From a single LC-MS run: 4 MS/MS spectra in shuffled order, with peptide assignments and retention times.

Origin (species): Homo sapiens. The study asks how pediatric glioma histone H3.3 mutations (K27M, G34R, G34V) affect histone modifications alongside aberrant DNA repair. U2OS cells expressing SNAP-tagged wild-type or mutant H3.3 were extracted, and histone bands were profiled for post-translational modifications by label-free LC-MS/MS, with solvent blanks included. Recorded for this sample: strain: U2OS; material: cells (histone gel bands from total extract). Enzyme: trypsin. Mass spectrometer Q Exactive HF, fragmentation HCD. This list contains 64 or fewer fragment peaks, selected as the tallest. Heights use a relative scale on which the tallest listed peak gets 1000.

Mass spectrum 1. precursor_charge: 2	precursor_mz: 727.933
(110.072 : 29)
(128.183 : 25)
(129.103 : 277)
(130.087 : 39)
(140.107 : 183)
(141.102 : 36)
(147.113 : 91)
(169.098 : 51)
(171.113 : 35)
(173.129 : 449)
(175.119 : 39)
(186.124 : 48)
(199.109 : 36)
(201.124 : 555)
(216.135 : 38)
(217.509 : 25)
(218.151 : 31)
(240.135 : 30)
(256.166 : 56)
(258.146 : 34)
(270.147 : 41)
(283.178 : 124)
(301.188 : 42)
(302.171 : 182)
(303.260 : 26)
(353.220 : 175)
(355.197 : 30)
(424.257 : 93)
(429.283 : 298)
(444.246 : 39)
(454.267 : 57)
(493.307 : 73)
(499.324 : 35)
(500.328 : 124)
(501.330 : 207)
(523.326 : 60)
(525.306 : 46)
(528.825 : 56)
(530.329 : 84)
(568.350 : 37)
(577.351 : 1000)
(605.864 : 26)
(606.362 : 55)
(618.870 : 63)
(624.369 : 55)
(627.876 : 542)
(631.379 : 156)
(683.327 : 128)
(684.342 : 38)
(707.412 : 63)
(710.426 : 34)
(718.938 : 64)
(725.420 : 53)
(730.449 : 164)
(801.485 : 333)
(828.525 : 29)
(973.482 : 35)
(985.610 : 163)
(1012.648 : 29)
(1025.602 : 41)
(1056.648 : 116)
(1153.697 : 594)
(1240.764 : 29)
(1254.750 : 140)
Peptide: TVTPAK[+56.0262]AVTTPGKK
Reliability: fairly confident, 90%
Fragment matches: 129.103 -> y1-H2O, 130.087 -> y1-NH3, 141.102 -> internal PA-CO, 147.113 -> y1, 169.098 -> internal PA, 171.113 -> internal AV, 173.129 -> a2, 186.124 -> internal GK, 199.109 -> internal TP, 201.124 -> b2, 256.166 -> internal AK[+56.0262], 270.147 -> internal TPA, 283.178 -> internal PGK, 302.171 -> b3, 353.220 -> internal PAK[+56.0262], 424.257 -> internal PAK[+56.0262]A, 429.283 -> y4, 454.267 -> b9-H2O 2+, 493.307 -> y9 2+, 523.326 -> internal PAK[+56.0262]AV, 528.825 -> y10 2+, 530.329 -> y5, 568.350 -> y11-H2O 2+, 577.351 -> y11 2+, 618.870 -> y12-H2O 2+, 624.369 -> internal PAK[+56.0262]AVT, 627.876 -> y12 2+, 631.379 -> y6, 707.412 -> b7-H2O, 725.420 -> b7, 730.449 -> y7, 801.485 -> y8, 985.610 -> y9, 1056.648 -> y10, 1153.697 -> y11, 1254.750 -> y12
Retention time: 37.9 min

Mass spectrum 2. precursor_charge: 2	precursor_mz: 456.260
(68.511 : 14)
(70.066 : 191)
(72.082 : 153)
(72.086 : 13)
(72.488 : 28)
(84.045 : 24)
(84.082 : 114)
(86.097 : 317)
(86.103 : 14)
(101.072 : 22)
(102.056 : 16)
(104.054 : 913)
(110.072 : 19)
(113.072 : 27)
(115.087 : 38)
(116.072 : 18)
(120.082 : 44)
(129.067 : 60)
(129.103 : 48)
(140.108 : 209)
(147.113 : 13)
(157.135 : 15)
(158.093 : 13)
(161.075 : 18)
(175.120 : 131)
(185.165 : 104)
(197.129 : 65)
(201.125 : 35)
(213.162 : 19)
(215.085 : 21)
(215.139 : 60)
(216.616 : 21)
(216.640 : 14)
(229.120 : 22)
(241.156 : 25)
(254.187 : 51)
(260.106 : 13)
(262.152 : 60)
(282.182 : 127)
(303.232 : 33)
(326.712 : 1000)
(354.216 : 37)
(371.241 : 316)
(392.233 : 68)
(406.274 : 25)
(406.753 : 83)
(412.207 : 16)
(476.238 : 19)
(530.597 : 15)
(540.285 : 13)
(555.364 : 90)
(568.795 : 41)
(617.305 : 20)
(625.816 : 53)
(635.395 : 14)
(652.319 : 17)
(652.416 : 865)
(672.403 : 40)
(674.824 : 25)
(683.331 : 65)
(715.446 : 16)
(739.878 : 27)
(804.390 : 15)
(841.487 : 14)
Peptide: AGMPK[+56.0262]PVR
Reliability: fairly confident, 90%
Fragment matches: 70.066 -> imm P, 72.082 -> imm V, 101.072 -> a2, 104.054 -> imm M, 129.067 -> b2, 158.093 -> y1-NH3, 175.120 -> y1, 197.129 -> internal PV, 254.187 -> internal PK[+56.0262]-CO, 260.106 -> b3, 282.182 -> internal PK[+56.0262], 326.712 -> y5 2+, 354.216 -> y3-NH3, 371.241 -> y3, 392.233 -> y6 2+, 555.364 -> y4, 635.395 -> y5-NH3, 652.416 -> y5
Retention time: 39.7 min

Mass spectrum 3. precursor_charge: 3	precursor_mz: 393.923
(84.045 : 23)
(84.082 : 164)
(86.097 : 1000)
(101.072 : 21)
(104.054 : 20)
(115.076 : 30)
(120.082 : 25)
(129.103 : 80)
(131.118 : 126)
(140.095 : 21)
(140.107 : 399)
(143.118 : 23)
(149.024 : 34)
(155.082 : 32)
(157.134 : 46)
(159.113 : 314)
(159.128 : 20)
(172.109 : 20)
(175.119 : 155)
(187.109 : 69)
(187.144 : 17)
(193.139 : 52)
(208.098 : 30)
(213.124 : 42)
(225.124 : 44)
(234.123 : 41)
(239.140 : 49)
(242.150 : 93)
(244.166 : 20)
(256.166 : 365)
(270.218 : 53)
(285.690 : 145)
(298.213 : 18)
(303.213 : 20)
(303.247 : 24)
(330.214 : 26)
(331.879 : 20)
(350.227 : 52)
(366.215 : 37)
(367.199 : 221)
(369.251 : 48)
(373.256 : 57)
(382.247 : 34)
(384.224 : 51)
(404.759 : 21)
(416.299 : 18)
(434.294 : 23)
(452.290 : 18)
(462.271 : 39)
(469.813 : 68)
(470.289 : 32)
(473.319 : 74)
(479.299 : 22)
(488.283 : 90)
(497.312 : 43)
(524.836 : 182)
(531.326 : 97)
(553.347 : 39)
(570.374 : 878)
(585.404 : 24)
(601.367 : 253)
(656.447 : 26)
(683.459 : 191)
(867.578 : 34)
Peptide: IQAK[+56.0262]IPGLKR
Reliability: fairly confident, 90%
Fragment matches: 84.045 -> imm Q-NH3, 84.082 -> imm K-NH3, 86.097 -> imm L/I, 101.072 -> imm Q, 155.082 -> internal PG, 175.119 -> y1, 225.124 -> b2-NH3, 242.150 -> b2, 256.166 -> internal AK[+56.0262], 270.218 -> internal K[+56.0262]I-CO, 285.690 -> y5 2+, 298.213 -> internal K[+56.0262]I, 303.213 -> y2, 369.251 -> internal AK[+56.0262]I, 384.224 -> internal QAK[+56.0262], 416.299 -> y3, 434.294 -> y7 2+, 452.290 -> internal K[+56.0262]IPG, 469.813 -> y8 2+, 473.319 -> y4, 479.299 -> b4-H2O, 497.312 -> b4, 553.347 -> y5-NH3, 570.374 -> y5, 683.459 -> y6, 867.578 -> y7
Retention time: 46.4 min

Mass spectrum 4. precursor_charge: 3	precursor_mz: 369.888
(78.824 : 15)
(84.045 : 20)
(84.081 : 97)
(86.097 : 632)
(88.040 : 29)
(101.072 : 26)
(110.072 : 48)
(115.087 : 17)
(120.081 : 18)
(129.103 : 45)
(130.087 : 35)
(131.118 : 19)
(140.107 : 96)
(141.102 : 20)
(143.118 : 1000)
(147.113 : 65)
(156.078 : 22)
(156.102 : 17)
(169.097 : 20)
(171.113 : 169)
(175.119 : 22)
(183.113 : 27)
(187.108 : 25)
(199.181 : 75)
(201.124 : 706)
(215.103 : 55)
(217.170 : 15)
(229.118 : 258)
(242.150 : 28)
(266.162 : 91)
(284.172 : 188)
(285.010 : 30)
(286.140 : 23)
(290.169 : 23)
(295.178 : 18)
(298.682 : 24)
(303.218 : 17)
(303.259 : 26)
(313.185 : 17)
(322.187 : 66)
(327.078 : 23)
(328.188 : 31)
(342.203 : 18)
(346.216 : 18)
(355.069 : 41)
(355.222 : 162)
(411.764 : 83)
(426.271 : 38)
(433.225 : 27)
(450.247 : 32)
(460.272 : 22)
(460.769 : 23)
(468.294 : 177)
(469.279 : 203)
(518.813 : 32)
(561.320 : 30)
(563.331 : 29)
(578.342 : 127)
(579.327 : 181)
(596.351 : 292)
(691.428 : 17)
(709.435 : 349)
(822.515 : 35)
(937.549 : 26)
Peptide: AVDLIQK[+56.0262]HK
Reliability: fairly confident, 90%
Fragment matches: 84.045 -> imm Q-NH3, 84.081 -> imm K-NH3, 86.097 -> imm L/I, 88.040 -> imm D, 101.072 -> imm Q, 110.072 -> imm H, 129.103 -> y1-H2O, 130.087 -> y1-NH3, 143.118 -> a2, 147.113 -> y1, 171.113 -> b2, 187.108 -> internal VD-CO, 201.124 -> internal DL-CO, 215.103 -> internal VD, 229.118 -> internal DL, 242.150 -> internal IQ, 266.162 -> y2-H2O, 284.172 -> y2, 286.140 -> b3, 290.169 -> y4-NH3 2+, 298.682 -> y4 2+, 313.185 -> y7 3+, 322.187 -> internal K[+56.0262]H, 328.188 -> internal VDL, 342.203 -> internal DLI, 355.222 -> y5 2+, 411.764 -> y6 2+, 426.271 -> internal IQK[+56.0262], 450.247 -> internal QK[+56.0262]H, 460.272 -> y7-H2O 2+, 460.769 -> y7-NH3 2+, 468.294 -> y3, 469.279 -> y7 2+, 518.813 -> y8 2+, 563.331 -> internal IQK[+56.0262]H, 578.342 -> y4-H2O, 579.327 -> y4-NH3, 596.351 -> y4, 709.435 -> y5, 822.515 -> y6, 937.549 -> y7
Retention time: 42.2 min